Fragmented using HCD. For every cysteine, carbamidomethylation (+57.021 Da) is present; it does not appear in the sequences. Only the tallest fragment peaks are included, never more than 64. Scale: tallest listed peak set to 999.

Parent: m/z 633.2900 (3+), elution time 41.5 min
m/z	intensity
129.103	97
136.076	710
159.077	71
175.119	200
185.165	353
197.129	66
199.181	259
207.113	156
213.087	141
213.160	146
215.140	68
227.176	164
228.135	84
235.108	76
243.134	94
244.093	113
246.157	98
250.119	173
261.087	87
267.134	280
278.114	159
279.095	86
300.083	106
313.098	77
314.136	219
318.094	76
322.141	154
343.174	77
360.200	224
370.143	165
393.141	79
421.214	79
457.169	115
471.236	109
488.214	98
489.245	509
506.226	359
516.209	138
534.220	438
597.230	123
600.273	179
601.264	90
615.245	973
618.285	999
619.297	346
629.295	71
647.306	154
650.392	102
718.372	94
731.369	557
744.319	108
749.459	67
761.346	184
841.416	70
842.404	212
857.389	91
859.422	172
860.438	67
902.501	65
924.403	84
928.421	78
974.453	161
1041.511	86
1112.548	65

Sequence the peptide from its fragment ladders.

The precursor ion (m/z 633.2900, charge 3+) has a neutral mass of 1896.848 Da.

y-ion ladder, read starting at the C-terminus, from H2O plus a proton (19.018):
y1 175.119: +156.101 = R
y2 246.157: +71.038 = A
y3 360.200: +114.043 = N
y4 489.245: +129.045 = E
y5 618.285: +129.040 = E
y6 731.369: +113.084 = L/I
y7 859.422: +128.053 = Q
y8 974.453: +115.031 = D
From the final y ion to the whole peptide (MH+): 923.40 = unidentified residues

The b series is read from the N-terminus and starts from a proton (1.007):
b2 213.087: +212.080 = possibly D + P (order not shown)
b3 314.136: +101.049 = T
b5 534.220: +220.084 = possibly G + Y (order not shown)
b6 647.306: +113.086 = L/I
b7 761.346: +114.040 = N
b8 924.403: +163.057 = Y

Sequence with mass gaps: <212.080>T<220.084>LNYDQLEENAR. L stands for leucine or isoleucine, which have the same mass.

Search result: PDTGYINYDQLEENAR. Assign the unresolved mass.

212.080 Da is PD, whose residues add up to 212.080.
220.084 Da is GY, whose residues add up to 220.085.
Total: 1896.849 Da calculated, 1896.848 Da from the precursor.

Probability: 0.99
Peak identities:
y5	618.285
imm Y	136.076
y6	731.369
y4	489.245
b5	534.220
a5	506.226
y3	360.200
b3	314.136
y7-NH3	842.404
y1	175.119
b7	761.346
y5-H2O	600.273
NY-CO internal	250.119
y7	859.422
y8	974.453
NY internal	278.114
TGY internal	322.141
b6	647.306
b2	213.087
b5-H2O	516.209
DQ internal	244.093
y4-H2O	471.236
b7-NH3	744.319
y2	246.157
LE internal	243.134
y5-NH3	601.264
YD internal	279.095
b8	924.403
IN internal	228.135
y7-H2O(2+)	421.214
NYD internal	393.141
y3-NH3	343.174
TG internal	159.077
b6-H2O	629.295
y7-H2O	841.416
LE-CO internal	215.140